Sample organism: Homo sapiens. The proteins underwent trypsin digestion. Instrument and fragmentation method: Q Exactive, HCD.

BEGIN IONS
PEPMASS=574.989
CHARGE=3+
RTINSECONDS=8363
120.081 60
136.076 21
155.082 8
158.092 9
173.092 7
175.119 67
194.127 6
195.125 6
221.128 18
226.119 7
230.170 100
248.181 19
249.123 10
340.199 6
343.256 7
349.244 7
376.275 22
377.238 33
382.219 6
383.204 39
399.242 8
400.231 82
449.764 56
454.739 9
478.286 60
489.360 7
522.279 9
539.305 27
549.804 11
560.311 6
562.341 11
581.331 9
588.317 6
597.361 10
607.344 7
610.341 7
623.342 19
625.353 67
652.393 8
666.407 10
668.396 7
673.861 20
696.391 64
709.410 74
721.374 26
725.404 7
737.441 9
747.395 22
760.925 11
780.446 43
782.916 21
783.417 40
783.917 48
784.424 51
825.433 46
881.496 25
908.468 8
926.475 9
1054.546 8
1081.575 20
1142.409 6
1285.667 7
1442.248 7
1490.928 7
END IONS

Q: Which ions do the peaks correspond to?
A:
y1 +R	175.119
y4 +PGA	400.231
y8^2	399.242
y9^2 +T	449.764
y11^2 +AE	549.804
y12^2 +F	623.342
y13^2 +T	673.861
b1 +[TMT6plex]-F	377.238
b2 +T	478.286
b3 +F	625.353
b4 +A	696.391
b5 +E	825.433
b6 +T	926.475
b8 +AG	1054.546
y1-NH3	158.092
y4-H2O	382.219
y4-NH3	383.204
y5-NH3	539.305
y6-NH3	652.393
y7-NH3	709.410
y8-NH3	780.446
y9-NH3	881.496
y11-NH3	1081.575
b3-H2O	607.344
b6-H2O	908.468
a1	349.244
a3	597.361
a4	668.396
internal-PG	155.082
internal-TA	173.092
internal-TF-CO	221.128
internal-PGA	226.119
internal-TF	249.123
imm F	120.081
tag ion	230.170

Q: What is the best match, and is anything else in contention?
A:
1) [TMT6plex]-FTFAETAGLRPGAR (almost certain)

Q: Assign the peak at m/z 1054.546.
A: Peak m/z 1054.546 -> b8: the first 8 residues (FTFAETAG), charge 1+.

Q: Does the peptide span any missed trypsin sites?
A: No missed sites.